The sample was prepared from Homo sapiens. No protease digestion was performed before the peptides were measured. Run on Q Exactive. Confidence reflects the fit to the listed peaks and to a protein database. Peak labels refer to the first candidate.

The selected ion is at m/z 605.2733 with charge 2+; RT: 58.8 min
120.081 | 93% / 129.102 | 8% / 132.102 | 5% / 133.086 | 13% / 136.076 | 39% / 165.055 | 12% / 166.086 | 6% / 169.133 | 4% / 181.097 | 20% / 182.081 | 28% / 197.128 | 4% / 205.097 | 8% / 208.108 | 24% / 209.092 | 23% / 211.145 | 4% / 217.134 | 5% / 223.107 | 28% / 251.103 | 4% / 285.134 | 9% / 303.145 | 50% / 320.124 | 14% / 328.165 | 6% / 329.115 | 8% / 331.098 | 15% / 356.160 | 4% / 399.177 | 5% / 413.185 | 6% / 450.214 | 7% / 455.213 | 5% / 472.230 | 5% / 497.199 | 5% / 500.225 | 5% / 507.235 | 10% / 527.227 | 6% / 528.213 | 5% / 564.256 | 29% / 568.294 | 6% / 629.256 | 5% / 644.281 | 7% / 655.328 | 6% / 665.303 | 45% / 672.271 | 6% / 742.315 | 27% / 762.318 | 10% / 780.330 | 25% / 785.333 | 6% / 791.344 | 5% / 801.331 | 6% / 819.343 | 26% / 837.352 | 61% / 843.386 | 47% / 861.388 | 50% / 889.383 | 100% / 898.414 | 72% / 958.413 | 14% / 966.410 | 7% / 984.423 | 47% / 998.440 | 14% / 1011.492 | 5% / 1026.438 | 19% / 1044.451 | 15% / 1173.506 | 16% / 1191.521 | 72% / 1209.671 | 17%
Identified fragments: 166.086 [y1 +F] | 303.145 [y2 +H] | 450.214 [y3 +F] | 507.235 [y4 +G] | 564.256 [y5 +G] | 665.303 [y6 +T] | 780.330 [y7 +D] | 837.352 [y8 +G] | 984.423 [y9 +F] | 1044.451 [b10] | 285.134 [y2-H2O] | 762.318 [y7-H2O] | 819.343 [y8-H2O] | 966.410 [y9-H2O] | 208.108 [b2-H2O] | 209.092 [b2-NH3] | 356.160 [b3-NH3] | 413.185 [b4-NH3] | 527.227 [b5-H2O] | 528.213 [b5-NH3] | 629.256 [b6-NH3] | 742.315 [b8-H2O] | 889.383 [b9-H2O] | 1026.438 [b10-H2O] | 205.097 [internal FG] | 320.124 [internal FGD] | 399.177 [internal GGFH] | 120.081 [imm F]
Shortlist:
- QPFGDTGGFHF - 0.99
Mods: none
Calculated monoisotopic mass: 1208.5251 Da
Matched intensity: 54%
Bond coverage: 9 of 10
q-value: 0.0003
Protein: E3 ubiquitin-protein ligase RNF5 (RNF5, Q99942)
Protein positions: 112-122
Residues the ladder does not order: Q1-P2